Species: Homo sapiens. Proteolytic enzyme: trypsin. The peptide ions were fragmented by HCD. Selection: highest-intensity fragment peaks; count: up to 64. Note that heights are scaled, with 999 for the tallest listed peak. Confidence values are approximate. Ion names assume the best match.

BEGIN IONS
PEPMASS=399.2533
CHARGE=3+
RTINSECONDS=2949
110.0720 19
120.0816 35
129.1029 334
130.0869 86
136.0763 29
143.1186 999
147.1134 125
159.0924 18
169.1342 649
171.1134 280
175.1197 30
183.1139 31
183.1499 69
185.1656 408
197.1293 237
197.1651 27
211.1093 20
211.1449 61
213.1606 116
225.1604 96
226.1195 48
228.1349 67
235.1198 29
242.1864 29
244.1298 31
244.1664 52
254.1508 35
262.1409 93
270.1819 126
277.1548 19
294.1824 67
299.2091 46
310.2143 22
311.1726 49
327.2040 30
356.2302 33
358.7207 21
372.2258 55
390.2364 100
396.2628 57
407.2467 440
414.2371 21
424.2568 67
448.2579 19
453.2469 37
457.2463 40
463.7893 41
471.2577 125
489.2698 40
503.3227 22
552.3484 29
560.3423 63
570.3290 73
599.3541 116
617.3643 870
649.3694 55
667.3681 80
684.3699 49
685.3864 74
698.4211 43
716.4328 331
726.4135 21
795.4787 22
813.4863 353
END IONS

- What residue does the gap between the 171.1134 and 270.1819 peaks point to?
  Delta = 99.0685; match: valine (V) (residue mass 99.0684).

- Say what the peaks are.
  147.1134: y1 +K
262.1409: y2 +D
390.2364: y3 +K
503.3227: y4 +I
560.3423: y5 +G
617.3643: y6 +G
716.4328: y7 +V
358.7207: y7^2
813.4863: y8 +P
407.2467: y8^2
463.7893: y9^2 +L
171.1134: b2 +GL
270.1819: b3 +V
129.1029: y1-18
130.0869: y1-17
244.1298: y2-18
372.2258: y3-18
599.3541: y6-18
698.4211: y7-18
795.4787: y8-18
143.1186: a2
242.1864: a3
169.1342: internal PV-28
183.1499: internal LP-28
185.1656: internal LV-28
197.1293: internal PV
211.1449: internal LP
213.1606: internal LV
228.1349: internal GGI
254.1508: internal PVG
299.2091: internal GIK
310.2143: internal VLP
311.1726: internal PVGG
327.2040: internal VGGI
356.2302: internal GGIK
414.2371: internal GIKD
424.2568: internal PVGGI
552.3484: internal PVGGIK

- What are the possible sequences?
  GLVLPVGGIKDK
Confidence in the match: almost certain
Not ruled out: none found

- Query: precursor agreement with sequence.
  Calculated m/z 399.2518 implies an error of +3.7 ppm.